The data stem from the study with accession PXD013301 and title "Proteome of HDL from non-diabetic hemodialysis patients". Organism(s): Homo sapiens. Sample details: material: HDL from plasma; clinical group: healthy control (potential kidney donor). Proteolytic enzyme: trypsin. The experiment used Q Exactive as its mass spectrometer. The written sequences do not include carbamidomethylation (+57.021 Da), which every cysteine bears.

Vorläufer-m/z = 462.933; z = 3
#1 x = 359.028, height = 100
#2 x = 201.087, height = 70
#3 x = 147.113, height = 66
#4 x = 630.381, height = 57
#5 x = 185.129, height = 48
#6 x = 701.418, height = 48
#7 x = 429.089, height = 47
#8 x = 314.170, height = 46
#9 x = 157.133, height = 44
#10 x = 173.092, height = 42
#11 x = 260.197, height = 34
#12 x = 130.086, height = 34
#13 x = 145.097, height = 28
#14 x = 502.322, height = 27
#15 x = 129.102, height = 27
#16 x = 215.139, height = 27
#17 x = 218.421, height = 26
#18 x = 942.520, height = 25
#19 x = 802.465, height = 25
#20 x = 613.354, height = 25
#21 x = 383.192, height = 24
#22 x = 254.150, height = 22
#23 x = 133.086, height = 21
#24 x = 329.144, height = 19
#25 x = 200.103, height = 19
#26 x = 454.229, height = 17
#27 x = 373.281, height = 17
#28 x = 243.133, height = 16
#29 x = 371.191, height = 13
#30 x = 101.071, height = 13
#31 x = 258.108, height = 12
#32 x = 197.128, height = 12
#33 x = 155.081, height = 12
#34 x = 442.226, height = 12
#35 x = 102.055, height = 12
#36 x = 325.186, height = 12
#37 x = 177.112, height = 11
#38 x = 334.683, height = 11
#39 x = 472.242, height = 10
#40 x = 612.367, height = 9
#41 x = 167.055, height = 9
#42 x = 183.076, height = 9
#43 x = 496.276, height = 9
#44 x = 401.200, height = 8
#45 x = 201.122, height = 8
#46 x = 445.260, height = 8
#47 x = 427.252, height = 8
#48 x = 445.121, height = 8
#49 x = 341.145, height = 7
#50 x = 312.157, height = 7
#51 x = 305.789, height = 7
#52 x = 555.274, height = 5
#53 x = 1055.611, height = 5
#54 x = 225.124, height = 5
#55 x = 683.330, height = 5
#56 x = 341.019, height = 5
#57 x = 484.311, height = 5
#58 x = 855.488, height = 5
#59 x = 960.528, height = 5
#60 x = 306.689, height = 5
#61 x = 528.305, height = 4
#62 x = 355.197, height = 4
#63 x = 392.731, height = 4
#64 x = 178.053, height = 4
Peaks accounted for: y(1) +K (147.113), y(2) +I (260.197), y(3) +I (373.281), y(4) +E (502.322), y(5) +Q (630.381), y(6) +A (701.418), y(7) +T (802.465), y(9) +SA (960.528), b(2) +IA (185.129), b(3) +E (314.170), b(4) +L (427.252), y(1)-H2O (129.102), y(1)-NH3 (130.086), y(4)-H2O (484.311), y(5)-H2O (612.367), y(5)-NH3 (613.354), y(5)-H2O²⁺ (306.689), y(7)-H2O²⁺ (392.731), y(8)-H2O (855.488), y(9)-H2O (942.520), y(10)-H2O (1055.611), y(10)-H2O²⁺ (528.305), b(5)-H2O (496.276), a(2) (157.133), internal-AT-CO (145.097), internal-AT-H2O (155.081), internal-AT (173.092), internal-AE-H2O (183.076), internal-AQ (200.103), internal-AE (201.087), internal-LS (201.122), internal-EL-CO (215.139), internal-EL-H2O (225.124), internal-EL (243.133), internal-QE (258.108), internal-AQE (329.144), internal-QEI (371.191), internal-AELS (401.200), internal-AQEI (442.226), imm Q (101.071), imm E (102.055)
Best candidate: IAELSATAQEIIK (very strong, 99%)
PTMs: none
Molecular formula: C61H107N15O21
Calculated mass: 1385.7766 Da
Intensity explained: 70%
Protein's organism: Homo sapiens
Measured neutral mass: 1385.777 Da